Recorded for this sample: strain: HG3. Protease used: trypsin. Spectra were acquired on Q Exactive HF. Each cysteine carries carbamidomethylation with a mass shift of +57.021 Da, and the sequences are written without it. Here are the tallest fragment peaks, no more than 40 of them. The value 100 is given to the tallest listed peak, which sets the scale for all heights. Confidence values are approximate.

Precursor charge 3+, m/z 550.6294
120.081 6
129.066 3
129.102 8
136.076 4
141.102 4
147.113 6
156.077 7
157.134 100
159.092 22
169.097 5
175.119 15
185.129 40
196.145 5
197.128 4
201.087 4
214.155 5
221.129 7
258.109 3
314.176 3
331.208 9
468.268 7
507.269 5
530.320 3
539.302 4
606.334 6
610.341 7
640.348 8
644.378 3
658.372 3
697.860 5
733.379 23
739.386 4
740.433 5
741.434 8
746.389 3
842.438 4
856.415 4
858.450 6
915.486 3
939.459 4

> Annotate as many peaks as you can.
y1 175.119; y3 331.208; y4 468.268; y5 539.302; y6 610.341; y7 739.386; y9 939.459; y12 2+ 640.348; y13 2+ 697.860; y14 2+ 733.379; b2 185.129; a2 157.134; AE internal 201.087; ADA internal 258.109

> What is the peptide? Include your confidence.
ALADALRAEEAAHGVR, probability 0.99

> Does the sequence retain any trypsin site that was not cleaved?
The chain stayed uncut after R7, which makes 1.

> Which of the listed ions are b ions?
b2.

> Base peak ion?
m/z 157.134 is a2: the first 2 residues (AL), charge 1+, minus CO.